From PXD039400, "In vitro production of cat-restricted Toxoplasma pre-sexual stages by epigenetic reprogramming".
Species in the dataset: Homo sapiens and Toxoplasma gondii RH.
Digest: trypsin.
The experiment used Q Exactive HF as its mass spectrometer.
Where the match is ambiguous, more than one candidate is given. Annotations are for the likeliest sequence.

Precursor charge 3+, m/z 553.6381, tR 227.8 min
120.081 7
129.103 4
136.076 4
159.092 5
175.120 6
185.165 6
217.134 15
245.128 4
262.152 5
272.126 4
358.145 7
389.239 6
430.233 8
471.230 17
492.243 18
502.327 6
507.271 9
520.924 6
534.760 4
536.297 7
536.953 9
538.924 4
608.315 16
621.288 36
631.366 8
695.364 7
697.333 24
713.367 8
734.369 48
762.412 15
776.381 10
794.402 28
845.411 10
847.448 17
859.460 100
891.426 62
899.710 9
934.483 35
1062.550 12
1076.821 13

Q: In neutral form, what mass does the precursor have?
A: Neutral mass = 3 × (m/z − 1.00728) = 1657.892 Da.

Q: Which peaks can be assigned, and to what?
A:
mz,ion
175.120,y1
185.165,a2
245.128,y2-NH3
262.152,y2
272.126,int VGD
492.243,y4
621.288,y5
734.369,y6
847.448,y7
934.483,y8
1062.550,y9

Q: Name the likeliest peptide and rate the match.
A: LVVGDIQSLLETESR
Assignment confidence: very strong
Could also be: -

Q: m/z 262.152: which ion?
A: m/z 262.152: y2, the last 2 residues (SR), charge 1+.

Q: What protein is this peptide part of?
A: Aminomethyltransferase, mitochondrial, putative (BN1205_059770, B9Q7A8, Toxoplasma gondii), residues 523 to 537.

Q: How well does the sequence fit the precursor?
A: Expected m/z 553.6368; deviation +2.3 ppm.